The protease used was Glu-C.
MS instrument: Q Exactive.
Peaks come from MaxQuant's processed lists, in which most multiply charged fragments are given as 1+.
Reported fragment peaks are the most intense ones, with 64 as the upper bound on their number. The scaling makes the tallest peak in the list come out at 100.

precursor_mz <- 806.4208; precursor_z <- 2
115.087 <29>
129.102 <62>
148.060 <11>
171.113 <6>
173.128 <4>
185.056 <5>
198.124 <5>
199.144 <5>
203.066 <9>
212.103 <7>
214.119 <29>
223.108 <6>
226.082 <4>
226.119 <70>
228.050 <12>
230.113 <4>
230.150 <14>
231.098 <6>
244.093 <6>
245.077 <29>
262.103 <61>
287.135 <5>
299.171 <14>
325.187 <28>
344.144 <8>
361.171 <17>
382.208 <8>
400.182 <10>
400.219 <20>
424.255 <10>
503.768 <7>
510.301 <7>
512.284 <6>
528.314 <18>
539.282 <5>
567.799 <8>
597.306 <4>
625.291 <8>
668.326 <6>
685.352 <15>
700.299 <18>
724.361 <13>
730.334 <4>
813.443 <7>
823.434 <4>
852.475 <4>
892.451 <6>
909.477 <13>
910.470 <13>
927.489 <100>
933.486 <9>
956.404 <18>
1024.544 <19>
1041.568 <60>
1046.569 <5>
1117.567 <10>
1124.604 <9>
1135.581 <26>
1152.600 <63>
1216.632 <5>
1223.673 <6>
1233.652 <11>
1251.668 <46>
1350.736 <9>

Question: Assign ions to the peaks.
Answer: y1 = 148.060, y2 = 262.103, y3 = 361.171, y6 = 685.352, b2 = 171.113, b3 = 299.171, b4 = 400.219, b5 = 528.314, b8 = 813.443, b9 = 927.489, b10 = 1024.544, b11 = 1152.600, b12 = 1251.668, b13 = 1350.736, y2-H2O = 244.093, y2-NH3 = 245.077, y3-NH3 = 344.144, y6-NH3 = 668.326, b4-H2O = 382.208, b5-H2O = 510.301, b9-H2O = 909.477, b9-NH3 = 910.470, b10-H2O 2+ = 503.768, b11-NH3 = 1135.581, b11-H2O 2+ = 567.799, b12-H2O = 1233.652, a11 = 1124.604, a12 = 1223.673, internal PQ-CO = 198.124, internal VV = 199.144, internal NP = 212.103, internal VN = 214.119, internal PQ = 226.119, internal QT = 230.113, internal TK = 230.150, internal GQT = 287.135, internal PQV = 325.187, internal PTSN = 400.182, internal PQVV = 424.255, internal PTSNPQ = 625.291

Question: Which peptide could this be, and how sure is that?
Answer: LGQTKPTSNPQVVNE
Confidence in the match: almost certain

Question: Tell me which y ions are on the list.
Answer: y1, y2, y3 and y6.

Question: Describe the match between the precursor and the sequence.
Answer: The deviation from the calculated m/z of 806.4205 is +0.4 ppm.

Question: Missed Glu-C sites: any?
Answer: Missed sites: 0.